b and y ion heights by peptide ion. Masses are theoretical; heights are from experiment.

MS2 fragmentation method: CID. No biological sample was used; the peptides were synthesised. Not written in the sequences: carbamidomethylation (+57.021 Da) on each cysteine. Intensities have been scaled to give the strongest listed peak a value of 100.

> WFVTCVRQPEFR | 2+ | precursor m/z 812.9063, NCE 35
322.187 | 59.0 = y2
334.155 | 10.0 = b2
416.725 | 1.0 = y6^2
433.223 | 3.0 = b3
466.259 | 1.0 = y7^2
534.271 | 2.0 = b4
539.269 | 1.0 = b8^2
546.274 | 4.0 = y8^2
548.283 | 21.0 = y4
587.795 | 1.0 = b9^2
596.798 | 4.0 = y9^2
646.332 | 5.0 = y10^2
652.316 | 1.0 = b10^2
676.341 | 15.0 = y5
694.302 | 2.0 = b5
719.867 | 5.0 = y11^2
725.850 | 2.0 = b11^2
793.370 | 2.0 = b6
832.442 | 1.0 = y6
931.511 | 2.0 = y7
949.471 | 17.0 = b7
1077.530 | 15.0 = b8
1091.542 | 1.0 = y8
1174.583 | 1.0 = b9
1192.589 | 3.0 = y9
1303.625 | 100.0 = b10
1450.694 | 13.0 = b11

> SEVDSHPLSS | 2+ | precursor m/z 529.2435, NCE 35
193.082 | 9.0 = y2
217.082 | 56.0 = b2
316.150 | 20.0 = b3
371.672 | 2.0 = y7^2
376.664 | 2.0 = b7^2
403.219 | 21.0 = y4
421.206 | 18.0 = y8^2
431.177 | 10.0 = b4
433.206 | 6.0 = b8^2
476.722 | 58.0 = b9^2
485.727 | 19.0 = y9^2
518.209 | 4.0 = b5
540.278 | 5.0 = y5
627.310 | 14.0 = y6
655.268 | 16.0 = b6
742.337 | 54.0 = y7
841.405 | 100.0 = y8
865.405 | 23.0 = b8
952.437 | 8.0 = b9

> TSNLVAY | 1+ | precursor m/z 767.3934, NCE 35
303.130 | 5.0 = b3
416.214 | 22.0 = b4
515.282 | 100.0 = b5
579.314 | 2.0 = y5
586.320 | 70.0 = b6

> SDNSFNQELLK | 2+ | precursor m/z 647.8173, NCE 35
203.066 | 2.5 = b2
260.197 | 18.5 = y2
317.109 | 6.2 = b3
373.281 | 16.1 = y3
404.141 | 16.1 = b4
489.766 | 2.5 = y8^2
502.324 | 33.3 = y4
546.788 | 100.0 = y9^2
551.210 | 17.3 = b5
604.301 | 2.5 = y10^2
630.382 | 80.2 = y5
665.253 | 3.7 = b6
744.425 | 86.4 = y6
793.311 | 8.6 = b7
891.493 | 62.9 = y7
922.354 | 9.9 = b8
978.525 | 46.9 = y8
1035.438 | 13.6 = b9
1092.568 | 9.9 = y9
1148.522 | 34.6 = b10

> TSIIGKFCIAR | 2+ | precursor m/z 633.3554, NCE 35
246.156 | 2.0 = y2
302.171 | 11.0 = b3
359.240 | 3.0 = y3
397.721 | 3.0 = y6^2
415.255 | 4.0 = b4
426.231 | 11.0 = y7^2
454.239 | 3.0 = b8^2
472.277 | 1.0 = b5
482.773 | 32.0 = y8^2
519.271 | 13.0 = y4
539.315 | 31.0 = y9^2
582.832 | 12.0 = y10^2
600.372 | 3.0 = b6
666.339 | 49.0 = y5
747.440 | 4.0 = b7
794.434 | 19.0 = y6
851.456 | 100.0 = y7
907.471 | 1.0 = b8
964.540 | 31.0 = y8
1020.555 | 2.0 = b9
1077.624 | 3.0 = y9
1091.592 | 3.0 = b10

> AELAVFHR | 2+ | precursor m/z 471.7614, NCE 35
175.119 | 7.0 = y1
201.087 | 29.0 = b2
279.661 | 6.0 = y4^2
312.178 | 13.0 = y2
314.171 | 23.0 = b3
315.180 | 10.0 = y5^2
371.722 | 100.0 = y6^2
385.208 | 22.0 = b4
436.243 | 10.0 = y7^2
459.246 | 66.0 = y3
484.277 | 5.0 = b5
558.315 | 60.0 = y4
629.352 | 66.0 = y5
631.345 | 5.0 = b6
742.436 | 38.0 = y6
768.404 | 9.0 = b7

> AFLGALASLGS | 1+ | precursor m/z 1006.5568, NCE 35
460.255 | 4.3 = b5
547.309 | 4.3 = y6
573.340 | 19.2 = b6
618.346 | 4.3 = y7
644.377 | 40.4 = b7
675.367 | 4.3 = y8
731.409 | 44.7 = b8
788.451 | 19.2 = y9
844.493 | 100.0 = b9
901.514 | 83.0 = b10
935.520 | 6.4 = y10

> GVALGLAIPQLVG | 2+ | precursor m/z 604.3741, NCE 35
228.134 | 1.1 = b3
341.218 | 3.4 = b4
398.240 | 2.2 = b5
511.324 | 19.1 = b6
513.303 | 92.1 = y5
582.361 | 37.1 = b7
626.387 | 32.6 = y6
695.445 | 100.0 = b8
697.424 | 21.3 = y7
792.498 | 3.4 = b9
810.508 | 2.2 = y8
867.530 | 4.5 = y9
920.556 | 3.4 = b10
980.614 | 2.2 = y10
1033.641 | 19.1 = b11

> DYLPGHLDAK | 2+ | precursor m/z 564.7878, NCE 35
218.150 | 9.0 = y2
279.098 | 33.0 = b2
369.201 | 10.0 = y7^2
392.182 | 12.0 = b3
425.743 | 17.0 = y8^2
446.261 | 1.0 = y4
507.274 | 7.0 = y9^2
583.320 | 1.0 = y5
640.341 | 3.0 = y6
683.315 | 1.0 = b6
737.394 | 100.0 = y7
796.399 | 2.0 = b7
850.478 | 6.0 = y8
911.426 | 23.0 = b8
982.463 | 1.0 = b9

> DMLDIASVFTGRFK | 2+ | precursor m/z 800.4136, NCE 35
247.075 | 7.0 = b2
294.181 | 2.0 = y2
360.159 | 12.0 = b3
427.748 | 3.0 = y7^2
450.282 | 4.0 = y3
471.264 | 3.0 = y8^2
475.186 | 33.0 = b4
507.304 | 23.0 = y4
563.324 | 36.0 = y10^2
588.270 | 14.0 = b5
608.352 | 29.0 = y5
620.838 | 20.0 = y11^2
653.827 | 2.0 = b12^2
659.307 | 14.0 = b6
677.380 | 31.0 = y12^2
727.361 | 4.0 = b13^2
742.900 | 75.0 = y13^2
746.339 | 12.0 = b7
755.420 | 90.0 = y6
845.407 | 5.0 = b8
854.488 | 32.0 = y7
941.520 | 87.0 = y8
992.476 | 3.0 = b9
1012.557 | 100.0 = y9
1093.523 | 2.0 = b10
1125.641 | 24.0 = y10
1150.545 | 2.0 = b11
1240.668 | 21.0 = y11
1306.646 | 11.0 = b12
1353.753 | 3.0 = y12
1453.714 | 8.0 = b13

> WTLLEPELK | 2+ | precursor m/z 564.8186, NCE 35
260.197 | 16.0 = y2
288.134 | 28.0 = b2
401.218 | 6.0 = b3
421.255 | 4.0 = y7^2
486.292 | 78.0 = y4
514.302 | 10.0 = b4
615.335 | 38.0 = y5
643.345 | 9.0 = b5
728.419 | 49.0 = y6
841.503 | 100.0 = y7
869.440 | 5.0 = b7
942.551 | 11.0 = y8
982.524 | 3.0 = b8

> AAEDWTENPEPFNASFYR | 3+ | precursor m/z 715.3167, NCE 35
338.182 | 2.0 = y2
387.151 | 2.0 = b4
485.251 | 3.0 = y3
501.246 | 100.0 = y8^2
565.767 | 1.0 = y9^2
572.283 | 24.0 = y4
573.230 | 6.0 = b5
614.293 | 17.0 = y10^2
643.320 | 7.0 = y5
671.315 | 42.0 = y11^2
757.363 | 12.0 = y6
803.321 | 8.0 = b7
879.400 | 1.0 = y14^2
904.431 | 4.0 = y7
917.364 | 5.0 = b8
1001.484 | 88.0 = y8
1143.459 | 14.0 = b10